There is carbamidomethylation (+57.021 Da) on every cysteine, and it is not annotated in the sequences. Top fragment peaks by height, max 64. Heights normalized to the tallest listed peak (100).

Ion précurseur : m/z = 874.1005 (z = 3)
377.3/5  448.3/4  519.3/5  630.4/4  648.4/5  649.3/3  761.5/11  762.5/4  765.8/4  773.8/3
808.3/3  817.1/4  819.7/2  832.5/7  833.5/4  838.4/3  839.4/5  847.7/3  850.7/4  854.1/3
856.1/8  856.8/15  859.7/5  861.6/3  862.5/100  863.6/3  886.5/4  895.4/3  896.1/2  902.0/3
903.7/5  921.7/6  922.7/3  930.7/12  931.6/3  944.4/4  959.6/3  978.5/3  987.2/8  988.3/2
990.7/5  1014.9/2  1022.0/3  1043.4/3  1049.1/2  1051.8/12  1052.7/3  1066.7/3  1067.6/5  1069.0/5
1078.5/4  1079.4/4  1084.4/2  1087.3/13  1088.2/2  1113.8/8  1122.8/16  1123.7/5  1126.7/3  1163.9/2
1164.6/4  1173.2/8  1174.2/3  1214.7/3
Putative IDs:
#1 QEELGDLVDKEMAATSAAIEAATTR, probability 0.90
Modified residues: none; Precursor mass error: +3.8 ppm; Share of listed intensity explained: 29%; Backbone bonds with an ion: 7 of 24; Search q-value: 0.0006; Taxon: Mus musculus; Residues the ladder does not order: Q1-T15, S16-A17, T23-R25
Peaks accounted for:
377.3/5[y3]  448.3/4[y4]  519.3/5[y5]  630.4/4[y6-H2O]  648.4/5[y6]  649.3/3[y6 iso1]  761.5/11[y7]  762.5/4[y7 iso1]  765.8/4[?]  773.8/3[?]
808.3/3[?]  817.1/4[?]  819.7/2[?]  832.5/7[y8]  833.5/4[y8 iso1]  838.4/3[?]  839.4/5[?]  847.7/3[?]  850.7/4[?]  854.1/3[?]
856.1/8[?]  856.8/15[?]  859.7/5[?]  861.6/3[?]  862.5/100[?]  863.6/3[?]  886.5/4[?]  895.4/3[?]  896.1/2[?]  902.0/3[?]
903.7/5[?]  921.7/6[?]  922.7/3[?]  930.7/12[b18++]  931.6/3[?]  944.4/4[?]  959.6/3[?]  978.5/3[?]  987.2/8[b19++]  988.3/2[?]
990.7/5[y10]  1014.9/2[?]  1022.0/3[?]  1043.4/3[?]  1049.1/2[?]  1051.8/12[b20++]  1052.7/3[?]  1066.7/3[?]  1067.6/5[?]  1069.0/5[?]
1078.5/4[?]  1079.4/4[?]  1084.4/2[?]  1087.3/13[b21++]  1088.2/2[?]  1113.8/8[?]  1122.8/16[b22++]  1123.7/5[?]  1126.7/3[?]  1163.9/2[?]
1164.6/4[?]  1173.2/8[?]  1174.2/3[?]  1214.7/3[?]

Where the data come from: Taxon: Mus musculus. Tissue protein extracts separated by SDS-PAGE (65 µg), gel slices digested in-gel with trypsin; phosphopeptides enriched by SCX fractionation and IMAC; LC-MS/MS on LTQ-Velos-Orbitrap. The sample: run type: fraction series; material: brain; extract: whole proteome, in-gel tryptic digest; fraction: 4. Proteins were subjected to digestion with trypsin. Precursor fragmentation: CID. Fragment masses are of low resolution, good to about 0.5 m/z.